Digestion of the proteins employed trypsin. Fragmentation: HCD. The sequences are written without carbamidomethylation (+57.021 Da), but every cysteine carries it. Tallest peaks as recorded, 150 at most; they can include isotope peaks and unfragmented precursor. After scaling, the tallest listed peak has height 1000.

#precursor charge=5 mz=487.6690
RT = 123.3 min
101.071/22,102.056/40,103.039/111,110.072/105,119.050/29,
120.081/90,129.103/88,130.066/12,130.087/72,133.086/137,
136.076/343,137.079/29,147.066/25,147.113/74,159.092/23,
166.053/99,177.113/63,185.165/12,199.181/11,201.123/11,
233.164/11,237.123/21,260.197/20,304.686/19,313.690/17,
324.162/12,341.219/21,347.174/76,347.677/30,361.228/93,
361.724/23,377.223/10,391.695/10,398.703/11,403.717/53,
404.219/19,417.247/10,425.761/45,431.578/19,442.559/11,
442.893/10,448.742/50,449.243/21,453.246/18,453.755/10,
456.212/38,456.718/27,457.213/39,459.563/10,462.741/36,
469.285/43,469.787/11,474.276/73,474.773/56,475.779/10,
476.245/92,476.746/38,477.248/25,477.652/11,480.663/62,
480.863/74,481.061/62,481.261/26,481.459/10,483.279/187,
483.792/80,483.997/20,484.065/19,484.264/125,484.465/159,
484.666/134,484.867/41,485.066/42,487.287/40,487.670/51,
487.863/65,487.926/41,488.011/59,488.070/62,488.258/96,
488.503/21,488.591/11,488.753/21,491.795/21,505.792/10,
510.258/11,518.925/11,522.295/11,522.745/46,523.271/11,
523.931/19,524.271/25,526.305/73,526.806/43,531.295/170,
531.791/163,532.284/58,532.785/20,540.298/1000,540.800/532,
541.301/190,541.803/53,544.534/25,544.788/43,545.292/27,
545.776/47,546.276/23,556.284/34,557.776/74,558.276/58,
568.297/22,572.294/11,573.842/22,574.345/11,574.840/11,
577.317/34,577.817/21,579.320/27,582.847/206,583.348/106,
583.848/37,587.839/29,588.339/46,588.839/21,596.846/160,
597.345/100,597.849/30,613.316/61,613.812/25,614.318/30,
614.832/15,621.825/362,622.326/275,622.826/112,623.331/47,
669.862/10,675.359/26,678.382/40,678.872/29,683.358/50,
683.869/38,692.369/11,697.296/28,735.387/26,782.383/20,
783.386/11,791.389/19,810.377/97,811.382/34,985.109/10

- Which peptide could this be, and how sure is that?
  EAIRRLPENLYNDRMFRIK, 99%

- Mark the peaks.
  102.056 = a_1 | 120.081 = immonium F | 129.103 = y_1-H2O | 130.087 = y_1-NH3 | 136.076 = immonium Y | 137.079 = immonium Y M+1 | 147.113 = y_1 | 260.197 = y_2 | 304.686 = b_5-H2O++ | 313.690 = b_5++ | 361.228 = b_6-H2O++ | 361.724 = b_6-NH3++ | 417.247 = y_6-NH3++ | 425.761 = y_6++ | 453.246 = b_4-NH3 | 474.276 = b_8-H2O++ | 474.773 = b_8-H2O++ M+1 | 483.279 = b_8++ | 484.065 = precursor-H2O^5 | 484.264 = precursor-NH3^5 | 484.465 = precursor-NH3^5 M+1 | 484.666 = precursor-NH3^5 M+2 | 484.867 = precursor-NH3^5 M+3 | 487.670 = precursor^5 | 531.295 = b_9-H2O++ | 540.298 = b_9++ | 540.800 = b_9++ M+1 | 541.301 = b_9++ M+2 | 541.803 = b_9++ M+3 | 587.839 = b_10-H2O++ | 588.339 = b_10-NH3++ | 588.839 = b_10-NH3++ M+1 | 596.846 = b_10++ | 597.345 = b_10++ M+1 | 597.849 = b_10++ M+2 | 613.316 = y_9-NH3++ | 613.812 = y_9-NH3++ M+1 | 614.318 = y_9-NH3++ M+2 | 621.825 = y_9++ | 622.326 = y_9++ M+1 | 622.826 = y_9++ M+2 | 623.331 = y_9++ M+3 | 669.862 = b_11-NH3++ | 678.382 = b_11++ | 735.387 = b_12++ | 791.389 = y_12-NH3++